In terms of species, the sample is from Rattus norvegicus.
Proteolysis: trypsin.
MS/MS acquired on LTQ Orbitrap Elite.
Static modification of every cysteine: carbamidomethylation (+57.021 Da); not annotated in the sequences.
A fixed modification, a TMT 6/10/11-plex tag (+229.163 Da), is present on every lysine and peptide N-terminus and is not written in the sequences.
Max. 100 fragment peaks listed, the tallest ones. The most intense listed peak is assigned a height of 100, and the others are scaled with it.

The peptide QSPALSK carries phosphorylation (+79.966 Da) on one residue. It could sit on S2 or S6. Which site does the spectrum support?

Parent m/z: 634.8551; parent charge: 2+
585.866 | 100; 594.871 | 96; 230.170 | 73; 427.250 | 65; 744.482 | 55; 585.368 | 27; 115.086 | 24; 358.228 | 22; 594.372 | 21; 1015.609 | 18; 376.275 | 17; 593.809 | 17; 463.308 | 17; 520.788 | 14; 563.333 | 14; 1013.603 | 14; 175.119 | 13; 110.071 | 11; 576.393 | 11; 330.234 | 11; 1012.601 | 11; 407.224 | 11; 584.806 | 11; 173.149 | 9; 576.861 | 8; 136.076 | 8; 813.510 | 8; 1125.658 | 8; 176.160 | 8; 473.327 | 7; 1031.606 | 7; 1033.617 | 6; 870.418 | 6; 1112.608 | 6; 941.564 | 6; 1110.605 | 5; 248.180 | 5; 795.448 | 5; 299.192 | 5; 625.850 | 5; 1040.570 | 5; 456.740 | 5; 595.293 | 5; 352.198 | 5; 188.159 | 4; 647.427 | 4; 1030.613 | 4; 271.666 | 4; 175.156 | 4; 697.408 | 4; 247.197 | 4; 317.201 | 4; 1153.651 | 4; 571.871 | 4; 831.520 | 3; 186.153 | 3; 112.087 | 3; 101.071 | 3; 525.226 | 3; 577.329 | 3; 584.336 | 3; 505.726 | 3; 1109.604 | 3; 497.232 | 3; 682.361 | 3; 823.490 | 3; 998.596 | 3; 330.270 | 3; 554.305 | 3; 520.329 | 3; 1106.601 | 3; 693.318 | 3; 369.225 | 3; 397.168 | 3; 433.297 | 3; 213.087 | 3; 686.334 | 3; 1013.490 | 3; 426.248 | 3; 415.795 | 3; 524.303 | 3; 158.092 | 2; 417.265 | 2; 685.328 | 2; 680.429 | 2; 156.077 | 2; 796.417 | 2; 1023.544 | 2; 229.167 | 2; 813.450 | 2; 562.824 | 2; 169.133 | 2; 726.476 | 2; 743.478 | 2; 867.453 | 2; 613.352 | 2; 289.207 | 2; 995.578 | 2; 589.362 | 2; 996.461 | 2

Site: S2. Peptide: QS[+79.9663]PALSK. Ion(s) y2 at 463.308, y3 at 576.393 and y5 at 744.482: match for S2, no match for S6.

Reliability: near certain
Explained peaks: 376.275 = y1; 463.308 = y2; 576.393 = y3; 647.427 = y4; 744.482 = y5; 358.228 = b1; 525.226 = b2; 693.318 = b4; 726.476 = y5-H2O; 813.510 = y6-H3PO4; 427.250 = b2-H3PO4; 524.303 = b3-H3PO4; 795.448 = b6-H3PO4; 330.234 = a1; 497.232 = a2; 585.866 = precursor-H3PO4++; 625.850 = precursor-H2O++; 101.071 = Imm-Q; 230.170 = intact tag